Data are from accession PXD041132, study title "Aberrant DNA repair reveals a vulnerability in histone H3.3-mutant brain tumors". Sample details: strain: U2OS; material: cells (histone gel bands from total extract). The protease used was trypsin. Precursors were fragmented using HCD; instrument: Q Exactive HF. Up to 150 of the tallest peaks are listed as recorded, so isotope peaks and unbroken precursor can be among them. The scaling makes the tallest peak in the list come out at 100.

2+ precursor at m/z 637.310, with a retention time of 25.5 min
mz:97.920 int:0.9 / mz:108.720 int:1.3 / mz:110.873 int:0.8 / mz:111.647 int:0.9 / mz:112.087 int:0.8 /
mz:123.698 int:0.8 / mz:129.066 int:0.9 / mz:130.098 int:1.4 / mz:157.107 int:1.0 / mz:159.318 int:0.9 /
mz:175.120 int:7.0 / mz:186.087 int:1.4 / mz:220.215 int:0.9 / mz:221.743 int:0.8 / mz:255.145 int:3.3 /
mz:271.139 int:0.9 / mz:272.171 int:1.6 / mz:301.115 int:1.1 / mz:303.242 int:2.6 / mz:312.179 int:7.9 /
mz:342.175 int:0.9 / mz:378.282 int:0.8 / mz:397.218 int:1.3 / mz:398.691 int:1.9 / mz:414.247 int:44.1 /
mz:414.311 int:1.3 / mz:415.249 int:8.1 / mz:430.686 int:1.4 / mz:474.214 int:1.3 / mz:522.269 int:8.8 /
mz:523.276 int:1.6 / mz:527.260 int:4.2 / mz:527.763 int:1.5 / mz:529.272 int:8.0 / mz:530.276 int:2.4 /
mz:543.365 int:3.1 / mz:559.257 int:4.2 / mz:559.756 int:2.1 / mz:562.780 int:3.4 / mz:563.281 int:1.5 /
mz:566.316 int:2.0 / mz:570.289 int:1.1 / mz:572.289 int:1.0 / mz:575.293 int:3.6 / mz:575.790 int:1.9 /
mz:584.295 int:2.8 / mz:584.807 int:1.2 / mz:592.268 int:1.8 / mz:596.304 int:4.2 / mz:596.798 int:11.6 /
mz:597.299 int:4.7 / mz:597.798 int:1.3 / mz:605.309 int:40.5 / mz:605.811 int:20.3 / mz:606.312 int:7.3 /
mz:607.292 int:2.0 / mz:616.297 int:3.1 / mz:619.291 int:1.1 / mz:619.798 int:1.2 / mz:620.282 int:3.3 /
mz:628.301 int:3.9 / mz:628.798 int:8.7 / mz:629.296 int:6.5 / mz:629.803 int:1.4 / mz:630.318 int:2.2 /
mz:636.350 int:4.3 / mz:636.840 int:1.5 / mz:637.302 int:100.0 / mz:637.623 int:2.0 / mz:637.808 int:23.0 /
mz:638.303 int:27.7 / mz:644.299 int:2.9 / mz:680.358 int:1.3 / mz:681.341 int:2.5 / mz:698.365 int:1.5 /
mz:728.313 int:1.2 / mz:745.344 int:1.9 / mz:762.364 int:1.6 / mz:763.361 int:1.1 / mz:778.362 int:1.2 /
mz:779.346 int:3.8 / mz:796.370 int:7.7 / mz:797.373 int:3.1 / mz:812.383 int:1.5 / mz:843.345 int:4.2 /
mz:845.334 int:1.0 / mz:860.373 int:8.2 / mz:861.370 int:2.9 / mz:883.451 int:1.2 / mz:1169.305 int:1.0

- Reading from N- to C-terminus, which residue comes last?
  Arginine, R.

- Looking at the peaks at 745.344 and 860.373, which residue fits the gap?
  gap=115.029; residue=aspartate (D); residue mass=115.027

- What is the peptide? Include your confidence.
  (ac)-M(ox)QRRDDPAAR
Est. probability: 90%

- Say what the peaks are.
    112.087 R-NH3 immonium
  157.107 y1-H2O
  175.120 y1
  397.218 y4-NH3
  414.247 y4
  415.249 y4+i
  430.686 b6(2+)
  474.214 b3
  529.272 y5
  530.276 y5+i
  566.316 b4-CH4SO
  605.309 p-CH4SO(2+)
  605.811 p-CH4SO(2+)+i
  606.312 p-CH4SO(2+)+2i
  628.301 p-H2O(2+)
  628.798 p-NH3(2+)
  629.296 p-NH3(2+)+i
  629.803 p-NH3(2+)+2i
  630.318 b4
  644.299 y6
  681.341 b5-CH4SO
  728.313 b5-NH3
  745.344 b5
  796.370 b6-CH4SO
  797.373 b6-CH4SO+i
  843.345 b6-NH3
  860.373 b6
  861.370 b6+i

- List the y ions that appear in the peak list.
  y1, y4, y5 and y6.

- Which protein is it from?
  KH domain-containing, RNA-binding, signal transduction-associated protein 1 (KHDRBS1, Q07666), residues 1 to 10.

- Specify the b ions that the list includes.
  b3, b4, b5 and b6.

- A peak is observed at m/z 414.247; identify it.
  The signal at m/z 414.247 is annotated y4: the last 4 residues (PAAR), charge 1+.